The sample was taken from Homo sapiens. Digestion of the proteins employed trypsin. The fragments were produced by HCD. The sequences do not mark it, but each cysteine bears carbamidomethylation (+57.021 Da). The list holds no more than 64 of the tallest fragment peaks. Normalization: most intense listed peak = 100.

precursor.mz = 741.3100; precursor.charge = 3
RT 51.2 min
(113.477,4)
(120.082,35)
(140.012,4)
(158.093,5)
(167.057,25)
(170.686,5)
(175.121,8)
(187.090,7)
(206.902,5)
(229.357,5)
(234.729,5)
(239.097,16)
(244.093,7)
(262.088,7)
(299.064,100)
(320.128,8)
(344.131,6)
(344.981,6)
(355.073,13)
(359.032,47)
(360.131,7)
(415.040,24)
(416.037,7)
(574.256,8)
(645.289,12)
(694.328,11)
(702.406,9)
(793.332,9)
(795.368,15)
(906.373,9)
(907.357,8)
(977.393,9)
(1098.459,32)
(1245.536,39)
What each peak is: [(175.121, "y1 +R"), (694.328, "y5"), (795.368, "y6 +T"), (1098.459, "y9 +GDM"), (1245.536, "y10 +F"), (574.256, "b5"), (645.289, "b6 +A"), (906.373, "b8 +M(+15.99)N"), (977.393, "b9 +A"), (158.093, "y1-NH3"), (320.128, "int(FGD)"), (120.082, "F immonium")]
Best match: HGFTMAM(+15.99)NAFGDMTNEEFR
Probability: 90%
Modified residues: oxidation on M7
Molecular formula: C94H136N26O31S3
Calculated monoisotopic mass: 2220.9027 Da
Precursor mass error: +2.5 ppm
Matched intensity: 37%
Bonds covered: 8 of 18
Protein: Cathepsin L2 (CTSV, O60911)
Protein positions: 71-89